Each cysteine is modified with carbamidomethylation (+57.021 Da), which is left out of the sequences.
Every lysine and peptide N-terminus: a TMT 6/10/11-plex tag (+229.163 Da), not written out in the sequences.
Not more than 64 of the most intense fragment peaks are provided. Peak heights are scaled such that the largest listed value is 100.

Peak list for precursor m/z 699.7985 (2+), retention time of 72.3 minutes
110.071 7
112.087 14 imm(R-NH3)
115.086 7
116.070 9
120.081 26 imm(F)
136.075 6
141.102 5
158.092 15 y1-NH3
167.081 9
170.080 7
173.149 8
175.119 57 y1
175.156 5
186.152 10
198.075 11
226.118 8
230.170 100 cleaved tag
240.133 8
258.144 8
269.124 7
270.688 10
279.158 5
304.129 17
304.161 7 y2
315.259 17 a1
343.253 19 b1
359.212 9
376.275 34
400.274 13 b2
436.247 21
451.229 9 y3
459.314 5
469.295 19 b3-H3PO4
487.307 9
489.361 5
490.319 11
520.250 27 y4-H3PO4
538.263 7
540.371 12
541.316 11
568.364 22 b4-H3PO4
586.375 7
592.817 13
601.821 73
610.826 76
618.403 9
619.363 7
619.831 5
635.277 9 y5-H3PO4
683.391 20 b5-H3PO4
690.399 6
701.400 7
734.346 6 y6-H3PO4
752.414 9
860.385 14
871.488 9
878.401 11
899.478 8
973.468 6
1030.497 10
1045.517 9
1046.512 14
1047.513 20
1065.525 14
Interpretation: LGS[Phospho]VDS[Phospho]FER, near certain
Modifications: phosphorylation on S3 and phosphorylation on S6 | Chemical formula: C51[13C]4H90N13[15N]O24P2 | Monoisotopic mass: 1397.5832 Da | Mass error: -0.6 ppm | Explained intensity: 39% | From protein: TBC1 domain family member 4 (TBC1D4, O60343) | Residues: 586-594 | Species: Homo sapiens | Observed mass: 1397.582 Da | Residues whose order the peaks leave open: S3-S6

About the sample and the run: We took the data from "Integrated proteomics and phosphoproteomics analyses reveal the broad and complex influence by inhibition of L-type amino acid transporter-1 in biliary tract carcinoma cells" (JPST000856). The material is from Homo sapiens. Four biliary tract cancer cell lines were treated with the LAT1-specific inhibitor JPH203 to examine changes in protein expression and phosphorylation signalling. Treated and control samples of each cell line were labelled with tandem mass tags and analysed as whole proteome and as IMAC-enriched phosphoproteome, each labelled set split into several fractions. Sample details: strain: HuCCT1; material: biliary tract cancer cells; extract: IMAC phosphopeptide enrichment. Enzymatic digestion was performed using trypsin. Instrument | Q Exactive.